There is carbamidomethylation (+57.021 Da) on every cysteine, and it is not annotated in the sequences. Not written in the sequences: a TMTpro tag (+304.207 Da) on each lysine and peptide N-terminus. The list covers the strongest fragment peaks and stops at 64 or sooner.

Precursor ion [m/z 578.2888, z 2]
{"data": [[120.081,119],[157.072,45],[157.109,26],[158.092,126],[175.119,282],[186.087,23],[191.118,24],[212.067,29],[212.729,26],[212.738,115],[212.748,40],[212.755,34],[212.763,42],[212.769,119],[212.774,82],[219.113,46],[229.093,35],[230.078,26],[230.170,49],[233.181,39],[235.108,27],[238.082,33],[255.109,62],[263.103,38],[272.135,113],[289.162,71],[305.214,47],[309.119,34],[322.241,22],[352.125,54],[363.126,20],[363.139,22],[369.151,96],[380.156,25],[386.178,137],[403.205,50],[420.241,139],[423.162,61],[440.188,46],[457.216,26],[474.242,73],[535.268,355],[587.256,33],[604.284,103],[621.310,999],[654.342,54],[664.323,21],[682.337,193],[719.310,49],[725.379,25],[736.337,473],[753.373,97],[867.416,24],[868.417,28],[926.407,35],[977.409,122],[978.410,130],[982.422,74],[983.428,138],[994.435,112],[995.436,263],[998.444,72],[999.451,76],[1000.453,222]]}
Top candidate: DDFANNR
Est. probability: 0.99
Chemical formula: C42[13C]7H75N13[15N]2O17
Error: -0.9 ppm
Matched intensity: 61%
Bond coverage: 6 of 6
From protein: Calpain-7 (Capn7, Q499T5)
Location: 597-603
Neutral mass: 1154.563 Da
Residues whose order the peaks leave open: none
Assigned peaks:
mz,ion
120.081,immonium F
157.109,y1-H2O
158.092,y1-NH3
175.119,y1
186.087,int. AN
191.118,int. FA-CO
219.113,int. FA
229.093,int. NN
235.108,int. DF-CO
263.103,int. DF
272.135,y2-NH3
289.162,y2
305.214,intact tag
386.178,y3-NH3
403.205,y3
420.241,b1
457.216,y4-NH3
474.242,y4
535.268,b2
604.284,y5-NH3
621.310,y5
654.342,a3
664.323,b3-H2O
682.337,b3
719.310,y6-NH3
725.379,a4
736.337,y6
753.373,b4
867.416,b5

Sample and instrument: Organism: Rattus norvegicus. Conditions of this sample: material: whole brain. The digest was prepared with trypsin. Data were collected with HCD fragmentation on Orbitrap Fusion.